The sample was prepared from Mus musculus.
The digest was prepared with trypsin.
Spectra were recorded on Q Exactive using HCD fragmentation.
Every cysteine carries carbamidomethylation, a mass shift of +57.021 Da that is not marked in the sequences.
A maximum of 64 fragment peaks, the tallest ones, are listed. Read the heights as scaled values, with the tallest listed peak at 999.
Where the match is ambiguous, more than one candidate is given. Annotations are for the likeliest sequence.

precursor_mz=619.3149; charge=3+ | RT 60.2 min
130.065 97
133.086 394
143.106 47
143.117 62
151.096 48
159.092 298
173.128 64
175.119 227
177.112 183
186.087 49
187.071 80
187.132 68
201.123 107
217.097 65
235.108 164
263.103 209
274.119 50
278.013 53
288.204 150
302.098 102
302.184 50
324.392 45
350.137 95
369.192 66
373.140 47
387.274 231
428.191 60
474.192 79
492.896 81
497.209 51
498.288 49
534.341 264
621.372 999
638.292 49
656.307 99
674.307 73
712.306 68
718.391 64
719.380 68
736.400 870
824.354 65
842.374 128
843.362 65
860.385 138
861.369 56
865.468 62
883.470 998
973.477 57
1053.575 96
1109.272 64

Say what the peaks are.
175.119 (y1); 288.204 (y2); 387.274 (y3); 534.341 (y4); 621.372 (y5); 736.400 (y6); 883.470 (y7); 1053.575 (y9); 201.123 (b2); 860.385 (b8); 302.184 (y5-H2O++); 718.391 (y6-H2O); 719.380 (y6-NH3); 369.192 (b3-H2O); 656.307 (b6-H2O); 842.374 (b8-H2O); 173.128 (a2); 187.071 (int. AD); 217.097 (int. SF-H2O); 235.108 (int. SF); 263.103 (int. FD); 274.119 (int. SW); 302.098 (int. DEG); 350.137 (int. FDS); 159.092 (W immonium)

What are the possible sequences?
#1 LSWTADEGIFDSFVIR (secure)

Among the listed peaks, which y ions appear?
y1, y2, y3, y4, y5, y6, y7 and y9.